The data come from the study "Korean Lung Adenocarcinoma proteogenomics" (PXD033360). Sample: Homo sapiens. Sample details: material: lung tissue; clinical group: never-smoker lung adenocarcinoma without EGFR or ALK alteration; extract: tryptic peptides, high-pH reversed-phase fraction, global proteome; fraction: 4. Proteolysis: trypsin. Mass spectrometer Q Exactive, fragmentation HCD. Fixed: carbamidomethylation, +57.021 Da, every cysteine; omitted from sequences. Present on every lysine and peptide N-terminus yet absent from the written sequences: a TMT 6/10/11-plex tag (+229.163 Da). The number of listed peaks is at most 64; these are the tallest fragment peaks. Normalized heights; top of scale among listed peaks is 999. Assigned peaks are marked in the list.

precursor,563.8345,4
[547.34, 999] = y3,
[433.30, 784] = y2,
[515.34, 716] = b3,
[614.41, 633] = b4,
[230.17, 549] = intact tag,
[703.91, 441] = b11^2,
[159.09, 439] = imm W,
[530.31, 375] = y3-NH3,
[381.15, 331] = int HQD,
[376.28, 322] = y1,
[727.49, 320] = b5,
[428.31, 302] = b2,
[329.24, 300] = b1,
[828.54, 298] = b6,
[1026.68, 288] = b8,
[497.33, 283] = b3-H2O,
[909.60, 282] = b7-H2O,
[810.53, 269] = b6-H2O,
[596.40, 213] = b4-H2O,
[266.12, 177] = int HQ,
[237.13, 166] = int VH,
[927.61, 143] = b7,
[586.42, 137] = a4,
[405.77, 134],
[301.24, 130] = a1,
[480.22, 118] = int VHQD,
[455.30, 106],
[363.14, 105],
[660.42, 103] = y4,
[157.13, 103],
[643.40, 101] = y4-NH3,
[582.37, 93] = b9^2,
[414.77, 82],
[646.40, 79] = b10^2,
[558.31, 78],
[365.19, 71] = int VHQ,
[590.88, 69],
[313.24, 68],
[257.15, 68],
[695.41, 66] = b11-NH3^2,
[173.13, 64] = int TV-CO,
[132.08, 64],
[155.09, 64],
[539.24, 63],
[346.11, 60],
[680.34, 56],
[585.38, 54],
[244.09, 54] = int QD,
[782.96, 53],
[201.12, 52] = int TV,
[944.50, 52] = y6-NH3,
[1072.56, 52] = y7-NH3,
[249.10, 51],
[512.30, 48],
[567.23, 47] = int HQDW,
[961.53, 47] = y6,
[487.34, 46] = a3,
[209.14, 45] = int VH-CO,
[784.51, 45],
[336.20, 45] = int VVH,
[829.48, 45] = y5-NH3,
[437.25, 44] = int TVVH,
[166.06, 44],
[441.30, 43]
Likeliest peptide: VVSVLTVVHQDWLNGK (0.99)
Theoretical neutral mass: 2251.3094 Da | Mass error: -0.2 ppm | Explained intensity: 87% | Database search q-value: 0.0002 | Taxon: Homo sapiens | Order not fixed by the main ion series: none